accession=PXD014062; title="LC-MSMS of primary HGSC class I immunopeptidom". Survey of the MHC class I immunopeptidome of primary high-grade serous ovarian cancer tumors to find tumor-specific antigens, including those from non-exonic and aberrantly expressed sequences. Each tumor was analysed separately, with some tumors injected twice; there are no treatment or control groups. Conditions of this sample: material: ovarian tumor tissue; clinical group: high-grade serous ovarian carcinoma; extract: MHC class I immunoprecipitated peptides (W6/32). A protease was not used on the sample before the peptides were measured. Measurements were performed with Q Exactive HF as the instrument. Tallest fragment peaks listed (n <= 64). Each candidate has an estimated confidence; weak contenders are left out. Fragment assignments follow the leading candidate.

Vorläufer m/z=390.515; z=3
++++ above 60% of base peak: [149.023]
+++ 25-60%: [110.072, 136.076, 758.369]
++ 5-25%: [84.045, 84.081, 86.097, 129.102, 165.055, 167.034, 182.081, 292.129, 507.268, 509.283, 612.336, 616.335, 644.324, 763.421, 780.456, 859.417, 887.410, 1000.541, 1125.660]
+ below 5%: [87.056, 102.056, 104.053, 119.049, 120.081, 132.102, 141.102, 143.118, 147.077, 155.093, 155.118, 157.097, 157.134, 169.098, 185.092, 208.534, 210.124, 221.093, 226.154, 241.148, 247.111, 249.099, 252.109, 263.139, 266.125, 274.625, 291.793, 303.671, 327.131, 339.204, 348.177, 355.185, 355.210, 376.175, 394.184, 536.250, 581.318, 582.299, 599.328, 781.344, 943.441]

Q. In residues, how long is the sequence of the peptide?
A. 9 residues long.

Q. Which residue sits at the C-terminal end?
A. Tyrosine, written Y.

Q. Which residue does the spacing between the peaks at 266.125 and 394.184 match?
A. The difference is 128.059, which corresponds to glutamine (Q), residue mass 128.059.

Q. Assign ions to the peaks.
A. 182.08 is y1 +Y | 266.13 is b2 +HQ | 394.18 is b3 +Q | 507.27 is b4 +L | 644.32 is b5 +H | 758.37 is b6 +N | 887.41 is b7 +E | 249.10 is b2-17 | 376.18 is b3-18 | 616.34 is a5 | 859.42 is a7 | 84.05 is immonium E-18 | 86.10 is immonium L/I | 87.06 is immonium N | 102.06 is immonium E | 110.07 is immonium H | 136.08 is immonium Y

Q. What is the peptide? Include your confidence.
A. HQQLHNETY
Posterior probability: 0.99

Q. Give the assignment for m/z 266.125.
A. At m/z 266.125: b2, corresponding to the first 2 residues (HQ), charge 1+.

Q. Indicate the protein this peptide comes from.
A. Zinc finger protein 770 (ZNF770, Q6IQ21), residues 99 to 107.